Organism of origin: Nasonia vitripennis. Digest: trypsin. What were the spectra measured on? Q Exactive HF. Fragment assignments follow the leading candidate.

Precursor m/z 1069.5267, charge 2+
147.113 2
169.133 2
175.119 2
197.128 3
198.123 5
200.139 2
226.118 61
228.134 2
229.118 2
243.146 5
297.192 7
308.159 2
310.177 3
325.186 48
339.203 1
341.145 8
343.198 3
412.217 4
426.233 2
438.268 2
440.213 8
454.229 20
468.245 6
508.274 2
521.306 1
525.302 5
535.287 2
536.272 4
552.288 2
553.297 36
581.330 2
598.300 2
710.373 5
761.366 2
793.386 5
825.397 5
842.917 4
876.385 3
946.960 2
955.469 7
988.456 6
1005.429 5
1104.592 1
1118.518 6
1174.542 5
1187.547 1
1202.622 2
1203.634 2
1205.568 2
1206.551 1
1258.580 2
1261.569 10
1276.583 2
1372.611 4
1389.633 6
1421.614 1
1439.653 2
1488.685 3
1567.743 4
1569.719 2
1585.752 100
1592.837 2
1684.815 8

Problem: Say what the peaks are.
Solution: y_1 = 147.11 | int(VP-CO) = 169.13 | int(VP) = 197.13 | int(PQ-CO) = 198.12 | int(QV-CO) = 200.14 | int(PQ) = 226.12 | int(QV) = 228.13 | b_2 = 229.12 | b_3-H2O = 308.16 | y_2 = 310.18 | int(PQV) = 325.19 | int(DPQ) = 341.15 | int(PVQS) = 412.22 | a_4 = 426.23 | int(DPQV) = 440.21 | b_4 = 454.23 | y_4 = 468.25 | int(PQVPV) = 521.31 | a_5 = 525.30 | b_5-H2O = 535.29 | b_5-NH3 = 536.27 | b_5 = 553.30 | y_5 = 581.33 | int(PVQSW) = 598.30 | y_6 = 710.37 | int(PVQSWY) = 761.37 | y_13 2+ = 793.39 | y_7 = 825.40 | y_14 2+ = 842.92 | y_16-NH3 2+ = 946.96 | y_16 2+ = 955.47 | y_8 = 988.46 | y_9 = 1174.54 | y_10 = 1261.57 | y_11-NH3 = 1372.61 | y_11 = 1389.63 | y_12 = 1488.69 | y_13-H2O = 1567.74 | y_13 = 1585.75 | y_14 = 1684.82

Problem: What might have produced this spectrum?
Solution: LDPQVPVQSWYDEISAYK (prob. 99%)

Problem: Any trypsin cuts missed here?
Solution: Count: 0.

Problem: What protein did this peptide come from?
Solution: SCP domain-containing protein (A0A7M7H7A7), residues 73 to 90 (not unique: other genes encoding it, 1).

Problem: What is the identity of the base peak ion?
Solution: The peak at m/z 1585.752 is the ion y_13, which here means the last 13 residues (PVQSWYDEISAYK), charge 1+.